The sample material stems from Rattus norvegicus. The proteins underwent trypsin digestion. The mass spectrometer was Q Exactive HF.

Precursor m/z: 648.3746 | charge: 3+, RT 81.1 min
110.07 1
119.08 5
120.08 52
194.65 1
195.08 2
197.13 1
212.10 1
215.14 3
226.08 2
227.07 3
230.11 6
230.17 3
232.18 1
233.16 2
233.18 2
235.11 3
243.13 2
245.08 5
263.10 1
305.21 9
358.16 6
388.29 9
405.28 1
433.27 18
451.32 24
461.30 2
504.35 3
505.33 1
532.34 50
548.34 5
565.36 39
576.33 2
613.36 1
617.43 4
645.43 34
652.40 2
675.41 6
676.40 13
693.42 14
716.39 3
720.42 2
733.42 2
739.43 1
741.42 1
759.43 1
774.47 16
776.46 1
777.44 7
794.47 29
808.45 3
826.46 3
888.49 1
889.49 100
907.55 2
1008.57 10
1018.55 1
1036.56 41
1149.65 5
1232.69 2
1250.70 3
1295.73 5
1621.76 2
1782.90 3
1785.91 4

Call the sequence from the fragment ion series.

Precursor m/z 648.3746 at 3+ works out to 1942.102 Da neutral mass.

y ions in order from the C-terminus, measured from water plus a proton (19.018):
y1 451.32: +432.30 = K(+304.21)
y2 565.36: +114.04 = N
y3 693.42: +128.06 = Q
y4 794.47: +101.05 = T
y5 907.55: +113.08 = L/I
From the last y ion to the whole peptide (MH+): 1035.56 = a gap of unknown composition

b-ion series, N-terminus onward, starting at 1.007 (a proton):
b1 433.27: +432.26 = Q with the terminal +304.21
b2 532.34: +99.07 = V
b3 645.43: +113.09 = L/I
b4 774.47: +129.04 = E
b5 889.49: +115.02 = D
b6 1036.56: +147.07 = F
b7 1149.65: +113.09 = L/I
b8 1250.70: +101.05 = T
From the last b ion up to MH+ less water: 674.40 = a gap of unknown composition

The matching peptide is (+304.21)-QVIEDFITQNK(+304.21); 1942.102 Da is its calculated mass. Note that the steps do not separate L from I.

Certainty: 0.99
Assigned peaks: 889.49 (b5) | 120.08 (imm(F)) | 532.34 (b2) | 1036.56 (b6) | 565.36 (y2) | 645.43 (b3) | 794.47 (y4) | 451.32 (y1) | 433.27 (b1) | 774.47 (b4) | 693.42 (y3) | 676.40 (y3-17) | 1008.57 (a6) | 305.21 (tag ion) | 777.44 (y4-17) | 675.41 (y3-18) | 230.11 (internal TQ) | 358.16 (internal IED) | 1149.65 (b7) | 245.08 (internal ED) | 548.34 (y2-17) | 617.43 (a3) | 215.14 (internal IT) | 227.07 (internal ED-18) | 1250.70 (b8) | 504.35 (a2) | 235.11 (internal DF-28) | 907.55 (y5) | 1232.69 (b8-18) | 243.13 (internal IE) | 405.28 (a1) | 197.13 (internal IT-18) | 263.10 (internal DF) | 1018.55 (b6-18) | 776.46 (y4-18) | 212.10 (internal TQ-18)